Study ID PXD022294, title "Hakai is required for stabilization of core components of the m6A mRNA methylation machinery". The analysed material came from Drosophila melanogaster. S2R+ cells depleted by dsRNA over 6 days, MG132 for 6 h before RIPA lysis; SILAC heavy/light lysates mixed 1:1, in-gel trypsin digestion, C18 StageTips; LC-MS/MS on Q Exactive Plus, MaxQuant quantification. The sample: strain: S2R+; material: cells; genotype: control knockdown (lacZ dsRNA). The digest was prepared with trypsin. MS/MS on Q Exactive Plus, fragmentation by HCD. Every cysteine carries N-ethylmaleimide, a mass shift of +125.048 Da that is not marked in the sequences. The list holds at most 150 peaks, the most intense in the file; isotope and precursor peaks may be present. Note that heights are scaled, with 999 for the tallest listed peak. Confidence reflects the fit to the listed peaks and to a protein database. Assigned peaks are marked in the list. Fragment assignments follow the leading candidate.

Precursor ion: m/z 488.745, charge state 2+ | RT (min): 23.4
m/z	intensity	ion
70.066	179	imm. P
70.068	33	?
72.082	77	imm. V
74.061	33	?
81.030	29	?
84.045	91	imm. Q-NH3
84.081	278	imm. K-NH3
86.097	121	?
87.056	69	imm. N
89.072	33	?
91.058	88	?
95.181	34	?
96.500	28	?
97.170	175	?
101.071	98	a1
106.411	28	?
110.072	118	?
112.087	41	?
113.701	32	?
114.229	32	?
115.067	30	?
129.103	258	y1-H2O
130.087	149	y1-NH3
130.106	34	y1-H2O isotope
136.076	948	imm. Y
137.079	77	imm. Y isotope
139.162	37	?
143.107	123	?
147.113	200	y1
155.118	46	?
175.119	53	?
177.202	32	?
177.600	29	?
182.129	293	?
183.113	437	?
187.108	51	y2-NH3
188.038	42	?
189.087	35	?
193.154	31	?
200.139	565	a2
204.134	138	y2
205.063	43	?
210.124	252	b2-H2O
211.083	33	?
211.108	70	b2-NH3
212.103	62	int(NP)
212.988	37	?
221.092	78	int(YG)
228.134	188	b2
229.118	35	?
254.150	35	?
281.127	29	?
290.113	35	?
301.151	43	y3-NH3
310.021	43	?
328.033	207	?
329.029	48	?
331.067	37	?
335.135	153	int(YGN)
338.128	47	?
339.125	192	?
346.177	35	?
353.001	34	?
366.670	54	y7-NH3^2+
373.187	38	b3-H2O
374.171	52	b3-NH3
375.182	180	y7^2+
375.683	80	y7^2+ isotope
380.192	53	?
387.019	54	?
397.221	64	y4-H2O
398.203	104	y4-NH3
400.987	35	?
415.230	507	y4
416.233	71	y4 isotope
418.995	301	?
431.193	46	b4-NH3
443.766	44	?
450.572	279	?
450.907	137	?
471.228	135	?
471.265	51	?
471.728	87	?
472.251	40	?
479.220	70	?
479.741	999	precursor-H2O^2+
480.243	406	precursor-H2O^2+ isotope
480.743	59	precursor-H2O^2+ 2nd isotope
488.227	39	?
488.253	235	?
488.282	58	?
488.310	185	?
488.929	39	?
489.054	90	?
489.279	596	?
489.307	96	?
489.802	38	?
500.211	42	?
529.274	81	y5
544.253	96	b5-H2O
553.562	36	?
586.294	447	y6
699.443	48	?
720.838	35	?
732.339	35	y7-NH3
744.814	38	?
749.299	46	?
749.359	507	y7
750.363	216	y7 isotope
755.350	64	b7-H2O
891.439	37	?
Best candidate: QVYGNPNGK [0.99]
Modifications: none
Calculated mass: 975.4774 Da
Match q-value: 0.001
Source protein: Multifunctional protein r (r, P05990)
Protein positions: 184-192
Measured neutral mass: 975.475 Da
Order taken from the database: Q1-V2, P6-N7